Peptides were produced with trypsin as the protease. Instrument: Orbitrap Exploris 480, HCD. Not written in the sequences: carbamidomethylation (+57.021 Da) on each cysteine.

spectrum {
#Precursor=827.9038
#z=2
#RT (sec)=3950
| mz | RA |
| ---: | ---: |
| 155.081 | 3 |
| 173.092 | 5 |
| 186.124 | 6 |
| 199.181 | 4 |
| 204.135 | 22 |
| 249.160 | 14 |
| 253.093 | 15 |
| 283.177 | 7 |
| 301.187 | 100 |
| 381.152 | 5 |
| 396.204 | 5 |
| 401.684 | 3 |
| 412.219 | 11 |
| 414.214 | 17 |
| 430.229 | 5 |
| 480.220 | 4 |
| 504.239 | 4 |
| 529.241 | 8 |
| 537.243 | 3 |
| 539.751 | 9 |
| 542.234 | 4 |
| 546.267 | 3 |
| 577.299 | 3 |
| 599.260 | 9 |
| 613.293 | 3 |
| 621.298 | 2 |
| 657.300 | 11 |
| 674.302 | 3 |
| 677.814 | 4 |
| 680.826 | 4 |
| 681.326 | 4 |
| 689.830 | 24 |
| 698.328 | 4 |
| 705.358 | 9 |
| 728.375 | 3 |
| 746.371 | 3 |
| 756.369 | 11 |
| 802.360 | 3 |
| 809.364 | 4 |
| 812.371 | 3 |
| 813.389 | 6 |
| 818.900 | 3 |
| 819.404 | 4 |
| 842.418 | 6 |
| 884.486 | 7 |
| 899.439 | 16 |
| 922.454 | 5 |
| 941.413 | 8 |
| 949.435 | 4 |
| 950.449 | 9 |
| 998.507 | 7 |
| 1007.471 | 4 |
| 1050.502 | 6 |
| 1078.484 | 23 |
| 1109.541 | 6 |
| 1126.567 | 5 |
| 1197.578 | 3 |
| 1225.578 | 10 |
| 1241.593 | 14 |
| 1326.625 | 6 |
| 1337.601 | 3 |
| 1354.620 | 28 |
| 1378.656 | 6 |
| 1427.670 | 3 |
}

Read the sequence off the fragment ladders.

The precursor is at m/z 827.9038, its charge is 2+, and its neutral mass is 1653.793 Da.

In the y series, reading runs from the C-terminus and begins at water plus a proton (19.018):
y2 204.135: +185.117 = perhaps G + K (order unknown)
y3 301.187: +97.052 = P
y4 430.229: +129.042 = E
y5 577.299: +147.070 = F
y 705.358: +128.059 = perhaps Q, or A + G (order unknown)
y 842.418: +137.060 = H
y 899.439: +57.021 = G
y 998.507: +99.068 = V
y 1126.567: +128.060 = Q
y 1241.593: +115.026 = D
y 1378.656: +137.063 = H
Delta mass, final y ion to intact peptide (MH+): 276.14 = perhaps L/I + Y (order unknown)

Starting from a proton (1.007), the b series reads from the N-terminus:
b 414.214: +413.207 = a gap of unknown composition
b 529.241: +115.027 = D
b 657.300: +128.059 = Q
b 756.369: +99.069 = V
b 813.389: +57.020 = G
b 950.449: +137.060 = H
b 1007.471: +57.022 = G
b 1225.578: +218.107 = perhaps A + F (order unknown)
b 1354.620: +129.042 = E
Interval from the last b ion to the full peptide (MH+ less H2O): 282.17 = a gap of unknown composition

The complement of y 577.299 lies 71.04 from b 1007.471: A

Together the steps give {276.14}HDQVGHGAFEP{185.117}, with each open stretch written as its mass.

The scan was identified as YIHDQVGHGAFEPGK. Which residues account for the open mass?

276.14 = YI (calculated 276.147)
185.117 = GK (calculated 185.116)
The peptide's calculated mass is 1653.790 Da.

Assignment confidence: 99%
Peak assignments: 155.081 -> internal PG, 186.124 -> y2-H2O+, 204.135 -> y2+, 249.160 -> a2+, 253.093 -> internal HD, 283.177 -> y3-H2O+, 301.187 -> y3+, 381.152 -> internal HDQ, 396.204 -> b3-H2O+, 412.219 -> y4-H2O+, 414.214 -> b3+, 430.229 -> y4+, 480.220 -> internal HDQV, 504.239 -> b9++, 529.241 -> b4+, 577.299 -> y5+, 613.293 -> b11++, 621.298 -> y12++, 657.300 -> b5+, 677.814 -> b12++, 680.826 -> y13-H2O++, 681.326 -> y13-H2O++ isotope, 689.830 -> y13++, 705.358 -> y7+, 728.375 -> a6+, 746.371 -> y14++, 756.369 -> b6+, 813.389 -> b7+, 818.900 -> prec-H2O++, 819.404 -> prec-H2O++ isotope, 842.418 -> y8+, 899.439 -> y9+, 922.454 -> a8+, 950.449 -> b8+, 998.507 -> y10+, 1007.471 -> b9+, 1109.541 -> y11-NH3+, 1126.567 -> y11+, 1197.578 -> a11+, 1225.578 -> b11+, 1241.593 -> y12+, 1326.625 -> a12+, 1337.601 -> b12-NH3+, 1354.620 -> b12+, 1378.656 -> y13+